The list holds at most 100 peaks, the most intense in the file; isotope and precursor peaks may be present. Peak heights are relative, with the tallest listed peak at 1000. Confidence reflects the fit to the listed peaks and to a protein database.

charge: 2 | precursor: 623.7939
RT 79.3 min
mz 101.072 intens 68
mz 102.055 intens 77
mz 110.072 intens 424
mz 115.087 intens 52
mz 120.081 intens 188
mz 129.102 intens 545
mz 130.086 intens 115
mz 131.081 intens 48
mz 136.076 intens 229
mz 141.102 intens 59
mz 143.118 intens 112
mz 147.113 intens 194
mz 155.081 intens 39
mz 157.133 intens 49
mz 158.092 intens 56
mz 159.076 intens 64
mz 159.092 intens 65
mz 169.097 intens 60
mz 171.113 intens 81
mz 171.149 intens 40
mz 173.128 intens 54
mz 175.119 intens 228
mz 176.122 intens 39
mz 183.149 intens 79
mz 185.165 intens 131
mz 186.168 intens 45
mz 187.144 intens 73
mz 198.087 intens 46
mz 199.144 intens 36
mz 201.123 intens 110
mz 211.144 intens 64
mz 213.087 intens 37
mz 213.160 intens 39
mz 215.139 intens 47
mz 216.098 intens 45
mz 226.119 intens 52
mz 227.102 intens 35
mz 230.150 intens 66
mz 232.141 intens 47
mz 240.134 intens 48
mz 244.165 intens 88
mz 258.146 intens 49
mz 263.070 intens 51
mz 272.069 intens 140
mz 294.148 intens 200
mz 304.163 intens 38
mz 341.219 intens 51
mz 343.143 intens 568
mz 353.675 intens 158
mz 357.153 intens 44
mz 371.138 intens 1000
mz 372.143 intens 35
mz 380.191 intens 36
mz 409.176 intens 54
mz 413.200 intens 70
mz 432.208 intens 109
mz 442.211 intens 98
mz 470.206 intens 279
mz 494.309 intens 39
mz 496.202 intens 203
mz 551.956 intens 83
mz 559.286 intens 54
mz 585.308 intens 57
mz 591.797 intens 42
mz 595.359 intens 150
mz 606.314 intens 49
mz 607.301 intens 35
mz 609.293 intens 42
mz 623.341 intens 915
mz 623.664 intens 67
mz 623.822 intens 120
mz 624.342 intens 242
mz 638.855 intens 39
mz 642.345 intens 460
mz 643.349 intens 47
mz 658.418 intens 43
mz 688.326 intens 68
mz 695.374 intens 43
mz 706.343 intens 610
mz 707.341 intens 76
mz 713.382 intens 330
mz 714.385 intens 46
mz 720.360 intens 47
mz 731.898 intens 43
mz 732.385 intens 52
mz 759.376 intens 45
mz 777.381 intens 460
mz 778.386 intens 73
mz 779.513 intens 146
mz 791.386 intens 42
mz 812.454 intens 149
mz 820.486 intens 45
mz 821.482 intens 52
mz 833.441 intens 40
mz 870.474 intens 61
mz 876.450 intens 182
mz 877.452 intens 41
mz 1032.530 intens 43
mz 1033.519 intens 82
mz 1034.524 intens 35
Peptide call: C(+39.99)GAVVAPISDM(+15.99)K
Reliability: 70%
Identified fragments: 129.102 y1-H2O, 130.086 y1-NH3, 147.113 y1, 230.150 y2-CH4SO, 272.069 b3, 294.148 y2, 341.219 AVVA internal, 343.143 a4, 353.675 y6 2+, 371.138 b4, 372.143 b4 isotope, 380.191 y7-H2O 2+, 409.176 y3, 413.200 PISD internal, 432.208 y4-CH4SO, 442.211 a5, 470.206 b5, 496.202 y4, 591.797 precursor-CH4SO 2+, 609.293 y5, 642.345 y6-CH4SO, 643.349 y6-CH4SO isotope, 688.326 y6-H2O, 706.343 y6, 707.341 y6 isotope, 713.382 y7-CH4SO, 714.385 y7-CH4SO isotope, 759.376 y7-H2O, 777.381 y7, 778.386 y7 isotope, 812.454 y8-CH4SO, 876.450 y8, 877.452 y8 isotope

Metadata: Species of origin: Mus musculus. Conditions of this sample: genotype: wild type; material: forebrain; extract: integral membrane fraction (carbonate-extracted); time: adult. Digestion enzyme: trypsin.